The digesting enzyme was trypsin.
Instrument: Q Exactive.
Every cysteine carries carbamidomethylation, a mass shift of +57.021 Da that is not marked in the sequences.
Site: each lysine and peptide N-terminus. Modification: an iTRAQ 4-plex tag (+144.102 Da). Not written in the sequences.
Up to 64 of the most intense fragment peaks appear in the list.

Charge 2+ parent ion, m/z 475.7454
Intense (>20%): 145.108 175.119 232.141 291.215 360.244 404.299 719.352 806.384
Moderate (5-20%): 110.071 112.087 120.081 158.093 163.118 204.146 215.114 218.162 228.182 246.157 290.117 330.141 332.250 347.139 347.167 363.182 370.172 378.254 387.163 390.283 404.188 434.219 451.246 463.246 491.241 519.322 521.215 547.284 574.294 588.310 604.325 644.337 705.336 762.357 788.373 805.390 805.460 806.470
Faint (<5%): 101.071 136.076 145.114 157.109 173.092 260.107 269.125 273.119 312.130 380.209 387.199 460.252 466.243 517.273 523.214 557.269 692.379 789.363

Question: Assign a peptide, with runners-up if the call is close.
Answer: SMQLDGR
Estimated confidence: almost certain

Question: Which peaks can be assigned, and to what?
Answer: immonium Q 101.071; immonium R-NH3 112.087; intact tag 145.108; y1-H2O 157.109; y1-NH3 158.093; y1 175.119; a1 204.146; y2-NH3 215.114; b1 232.141; y3-NH3 330.141; y3 347.167; b2 363.182; y4 460.252; a3 463.246; b3 491.241; y5 588.310; b4 604.325; b5 719.352

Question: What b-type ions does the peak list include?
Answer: b1, b2, b3, b4 and b5.